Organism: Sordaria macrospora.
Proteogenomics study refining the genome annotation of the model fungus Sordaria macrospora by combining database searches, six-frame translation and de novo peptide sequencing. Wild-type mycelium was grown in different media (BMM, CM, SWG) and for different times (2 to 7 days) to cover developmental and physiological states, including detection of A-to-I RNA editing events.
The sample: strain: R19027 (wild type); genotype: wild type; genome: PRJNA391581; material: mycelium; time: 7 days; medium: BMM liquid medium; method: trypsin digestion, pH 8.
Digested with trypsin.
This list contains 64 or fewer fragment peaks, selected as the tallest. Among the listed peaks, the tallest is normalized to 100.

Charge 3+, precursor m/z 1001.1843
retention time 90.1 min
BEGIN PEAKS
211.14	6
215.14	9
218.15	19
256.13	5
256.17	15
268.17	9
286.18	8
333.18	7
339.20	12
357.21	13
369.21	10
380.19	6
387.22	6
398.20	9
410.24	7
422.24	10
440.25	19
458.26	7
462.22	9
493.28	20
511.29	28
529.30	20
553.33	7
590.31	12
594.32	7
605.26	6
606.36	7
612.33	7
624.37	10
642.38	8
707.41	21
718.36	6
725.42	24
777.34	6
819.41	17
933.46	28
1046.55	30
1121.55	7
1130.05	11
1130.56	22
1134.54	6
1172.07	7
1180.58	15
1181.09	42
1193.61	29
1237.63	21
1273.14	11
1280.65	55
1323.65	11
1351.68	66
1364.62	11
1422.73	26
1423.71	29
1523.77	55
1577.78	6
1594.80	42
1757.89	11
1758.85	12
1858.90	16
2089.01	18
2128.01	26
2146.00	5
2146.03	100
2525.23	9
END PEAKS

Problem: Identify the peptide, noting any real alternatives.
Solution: AALTTALTLGTETYATAASFLNTQKEN(deam)AK
Match confidence: 99%

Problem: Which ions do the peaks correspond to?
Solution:
218.15 → y2
333.18 → y3
462.22 → y4
590.31 → y5
819.41 → y7
933.46 → y8
1046.55 → y9
1193.61 → y10
1280.65 → y11
1351.68 → y12
1422.73 → y13
1523.77 → y14
1594.80 → y15
1757.89 → y16
1858.90 → y17
2089.01 → y19
2146.03 → y20
1130.05 → y21++
1180.58 → y22++
256.17 → b3
357.21 → b4
458.26 → b5
529.30 → b6
642.38 → b7
1577.78 → y15-NH3
2128.01 → y20-H2O
1121.55 → y21-NH3++
1172.07 → y22-NH3++
339.20 → b4-H2O
440.25 → b5-H2O
511.29 → b6-H2O
624.37 → b7-H2O
725.42 → b8-H2O
215.14 → int(LT)
268.17 → int(ALT-H2O)
286.18 → int(ALT)
387.22 → int(ALTT)
1130.56 → y21++ M+1

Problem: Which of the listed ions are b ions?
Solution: b3, b4, b5, b6 and b7.

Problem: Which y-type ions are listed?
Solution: y2, y3, y4, y5, y7, y8, y9, y10, y11, y12, y13, y14, y15, y16, y17, y19, y20, y21 and y22.

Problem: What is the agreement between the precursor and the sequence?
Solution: The error is +0.6 ppm relative to the theoretical m/z of 1001.1837.